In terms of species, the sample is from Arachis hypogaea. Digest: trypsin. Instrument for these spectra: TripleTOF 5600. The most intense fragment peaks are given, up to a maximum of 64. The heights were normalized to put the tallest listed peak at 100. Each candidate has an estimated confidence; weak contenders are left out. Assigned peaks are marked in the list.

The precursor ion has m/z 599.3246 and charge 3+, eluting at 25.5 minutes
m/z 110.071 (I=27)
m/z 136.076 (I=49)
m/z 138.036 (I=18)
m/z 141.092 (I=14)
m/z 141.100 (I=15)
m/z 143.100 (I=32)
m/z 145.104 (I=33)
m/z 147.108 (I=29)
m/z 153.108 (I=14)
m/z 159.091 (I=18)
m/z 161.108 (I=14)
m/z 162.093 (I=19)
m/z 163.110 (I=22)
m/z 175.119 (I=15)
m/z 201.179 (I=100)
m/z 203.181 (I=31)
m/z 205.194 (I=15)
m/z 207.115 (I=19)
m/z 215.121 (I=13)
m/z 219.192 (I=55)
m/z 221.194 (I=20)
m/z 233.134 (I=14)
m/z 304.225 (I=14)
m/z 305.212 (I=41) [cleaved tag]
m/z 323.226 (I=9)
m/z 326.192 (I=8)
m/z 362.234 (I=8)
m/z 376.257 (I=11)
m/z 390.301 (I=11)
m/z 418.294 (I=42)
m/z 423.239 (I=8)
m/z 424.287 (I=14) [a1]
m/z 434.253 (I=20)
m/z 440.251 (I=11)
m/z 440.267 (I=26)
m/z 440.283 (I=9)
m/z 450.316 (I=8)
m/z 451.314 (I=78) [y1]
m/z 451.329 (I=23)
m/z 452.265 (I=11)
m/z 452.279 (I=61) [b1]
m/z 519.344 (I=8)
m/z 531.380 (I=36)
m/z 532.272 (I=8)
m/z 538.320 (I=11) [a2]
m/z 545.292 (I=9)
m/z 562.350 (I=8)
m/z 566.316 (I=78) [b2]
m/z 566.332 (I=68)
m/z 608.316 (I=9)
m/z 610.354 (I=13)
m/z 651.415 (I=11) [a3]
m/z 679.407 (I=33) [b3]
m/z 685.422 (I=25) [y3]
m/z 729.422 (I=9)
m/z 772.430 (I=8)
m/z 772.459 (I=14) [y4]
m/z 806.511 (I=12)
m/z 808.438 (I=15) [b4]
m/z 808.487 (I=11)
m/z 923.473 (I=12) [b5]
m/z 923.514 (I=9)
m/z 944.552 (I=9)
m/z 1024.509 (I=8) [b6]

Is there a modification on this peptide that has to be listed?
Yes, this peptide has an iTRAQ 8-plex tag on the N-terminus and an iTRAQ 8-plex tag on K10.

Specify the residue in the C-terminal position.
Lysine, i.e. K.

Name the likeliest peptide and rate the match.
(itraq8)-FNLEDTSSFK(itraq8) (confidence 99%)

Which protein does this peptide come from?
4-alpha-glucanotransferase (Ahy_B06g083622, A0A444YQ95), residues 680 to 689 (other genes whose proteins hold it: 1).

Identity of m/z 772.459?
The signal at m/z 772.459 corresponds to y4, namely the last 4 residues (SSFK), charge 1+.